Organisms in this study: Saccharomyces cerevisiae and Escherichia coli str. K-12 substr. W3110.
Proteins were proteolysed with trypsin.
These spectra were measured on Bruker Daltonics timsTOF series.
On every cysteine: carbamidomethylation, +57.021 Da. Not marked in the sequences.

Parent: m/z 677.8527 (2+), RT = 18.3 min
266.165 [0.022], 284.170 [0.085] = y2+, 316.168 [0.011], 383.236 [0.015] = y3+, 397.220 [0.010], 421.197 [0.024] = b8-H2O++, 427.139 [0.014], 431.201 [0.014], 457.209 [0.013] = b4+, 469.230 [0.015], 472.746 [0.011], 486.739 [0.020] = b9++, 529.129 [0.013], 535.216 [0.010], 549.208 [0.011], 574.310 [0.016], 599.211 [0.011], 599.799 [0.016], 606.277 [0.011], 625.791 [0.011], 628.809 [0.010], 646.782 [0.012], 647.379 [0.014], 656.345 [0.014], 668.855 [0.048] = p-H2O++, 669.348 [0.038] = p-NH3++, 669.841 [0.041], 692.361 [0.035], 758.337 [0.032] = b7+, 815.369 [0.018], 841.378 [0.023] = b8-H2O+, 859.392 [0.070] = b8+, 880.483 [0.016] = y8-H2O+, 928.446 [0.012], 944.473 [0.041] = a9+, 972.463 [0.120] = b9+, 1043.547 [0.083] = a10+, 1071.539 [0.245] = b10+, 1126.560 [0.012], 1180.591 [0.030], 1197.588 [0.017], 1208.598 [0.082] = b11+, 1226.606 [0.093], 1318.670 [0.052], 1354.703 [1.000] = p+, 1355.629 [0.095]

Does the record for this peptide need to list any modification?
No, nothing to report.

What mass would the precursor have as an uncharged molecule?
A neutral mass of 1353.691 Da follows from (m/z − 1.00728) × 2.

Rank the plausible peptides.
ANDRDSVTLVHK - 99%